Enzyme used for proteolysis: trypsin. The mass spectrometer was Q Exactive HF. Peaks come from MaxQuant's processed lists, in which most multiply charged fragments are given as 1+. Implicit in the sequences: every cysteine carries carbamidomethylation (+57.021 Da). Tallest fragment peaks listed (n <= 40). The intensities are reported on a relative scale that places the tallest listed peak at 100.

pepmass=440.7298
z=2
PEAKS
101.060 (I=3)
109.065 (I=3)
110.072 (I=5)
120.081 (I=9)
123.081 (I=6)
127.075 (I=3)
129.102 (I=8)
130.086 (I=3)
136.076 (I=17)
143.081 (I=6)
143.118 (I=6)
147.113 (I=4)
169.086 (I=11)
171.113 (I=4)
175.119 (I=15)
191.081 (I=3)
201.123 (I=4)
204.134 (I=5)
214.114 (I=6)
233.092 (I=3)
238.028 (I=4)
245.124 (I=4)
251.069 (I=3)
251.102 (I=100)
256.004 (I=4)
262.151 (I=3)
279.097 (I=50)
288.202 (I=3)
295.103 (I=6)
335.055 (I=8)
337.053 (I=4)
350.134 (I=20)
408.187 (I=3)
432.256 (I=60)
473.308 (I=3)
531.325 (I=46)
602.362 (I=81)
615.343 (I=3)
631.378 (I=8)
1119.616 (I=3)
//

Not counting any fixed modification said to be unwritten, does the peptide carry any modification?
The answer is no.

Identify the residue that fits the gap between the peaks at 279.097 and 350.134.
They sit 71.037 apart, and that matches alanine (A) (residue mass 71.037).

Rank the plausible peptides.
- DYAVGLSR - 99%

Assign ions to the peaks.
175.12 = y1 | 262.15 = y2 | 432.26 = y4 | 531.33 = y5 | 602.36 = y6 | 279.10 = b2 | 350.13 = b3 | 245.12 = y2-NH3 | 251.10 = a2 | 143.12 = internal-AV-CO | 171.11 = internal-AV | 201.12 = internal-LS | 136.08 = immonium Y